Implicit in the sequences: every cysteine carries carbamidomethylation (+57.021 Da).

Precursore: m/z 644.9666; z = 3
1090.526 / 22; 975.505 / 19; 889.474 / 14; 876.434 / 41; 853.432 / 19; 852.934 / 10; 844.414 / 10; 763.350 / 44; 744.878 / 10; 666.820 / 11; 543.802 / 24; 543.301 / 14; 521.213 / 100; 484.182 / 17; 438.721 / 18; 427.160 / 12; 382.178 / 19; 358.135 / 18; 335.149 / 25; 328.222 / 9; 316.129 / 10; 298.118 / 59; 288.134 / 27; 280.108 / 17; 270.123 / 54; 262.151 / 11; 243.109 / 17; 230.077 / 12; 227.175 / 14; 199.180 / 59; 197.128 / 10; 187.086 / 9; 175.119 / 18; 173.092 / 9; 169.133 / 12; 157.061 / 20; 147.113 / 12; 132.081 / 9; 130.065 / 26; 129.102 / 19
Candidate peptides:
1. EWEGVNQDVLK[GG]GECR 0.99
Modified residues: a diglycine remnant of ubiquitin on K11 | Elemental formula: C80H125N25O29S | Calculated mass: 1931.8796 Da | Protein match: sn-1-specific diacylglycerol lipase (A0A0F7SJH7) | Protein positions: 192-206 | Taxon: Phaffia rhodozyma
Annotation: 175.12 y1, 243.11 int. NQ, 288.13 a2, 298.12 b2-H2O, 316.13 b2, 335.15 y2, 358.14 int. NQD, 382.18 y5++, 427.16 b3-H2O, 438.72 y6++, 484.18 b4-H2O, 521.21 y4, 666.82 y10++, 763.35 y5, 876.43 y6, 975.51 y7, 1090.53 y8

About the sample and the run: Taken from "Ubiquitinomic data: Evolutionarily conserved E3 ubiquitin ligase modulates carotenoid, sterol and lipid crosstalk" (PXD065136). In terms of species, the sample is from Phaffia rhodozyma. Sample conditions: strain: CBS 6938; material: cells; time: 12 h culture; extract: K-ε-GG ubiquitin remnant peptide enrichment. Enzyme used for proteolysis: trypsin. The peptide ions were fragmented by HCD; the mass spectrometer was Q Exactive HF-X.